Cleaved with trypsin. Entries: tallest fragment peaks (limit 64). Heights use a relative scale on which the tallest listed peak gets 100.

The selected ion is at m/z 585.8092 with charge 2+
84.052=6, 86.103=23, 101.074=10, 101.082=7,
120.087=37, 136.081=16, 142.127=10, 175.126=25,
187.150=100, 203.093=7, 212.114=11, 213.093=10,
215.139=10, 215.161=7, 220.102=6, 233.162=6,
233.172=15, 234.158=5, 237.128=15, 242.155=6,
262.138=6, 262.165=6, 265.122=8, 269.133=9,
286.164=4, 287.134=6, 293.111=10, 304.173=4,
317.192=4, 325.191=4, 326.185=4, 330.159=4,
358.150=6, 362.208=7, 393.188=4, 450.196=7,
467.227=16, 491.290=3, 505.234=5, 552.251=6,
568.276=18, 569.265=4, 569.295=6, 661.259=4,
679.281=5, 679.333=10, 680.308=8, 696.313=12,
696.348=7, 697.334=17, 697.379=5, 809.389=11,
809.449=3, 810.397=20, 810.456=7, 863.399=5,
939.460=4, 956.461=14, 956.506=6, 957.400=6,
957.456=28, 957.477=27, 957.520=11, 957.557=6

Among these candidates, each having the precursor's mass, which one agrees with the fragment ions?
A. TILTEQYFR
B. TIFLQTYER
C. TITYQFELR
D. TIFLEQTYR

Answer: B
Series b and y, matched ions: 3 for A, 9 for B, 3 for C and 6 for D.

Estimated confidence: very strong, 99%
Identified fragments:
  101.074 immonium Q
  175.126 y1
  187.150 a2
  215.139 b2
  287.134 y2-NH3
  304.173 y2
  362.208 b3
  450.196 y3-NH3
  467.227 y3
  568.276 y4
  679.281 y5-NH3
  696.348 y5
  809.389 y6
  939.460 y7-NH3
  956.461 y7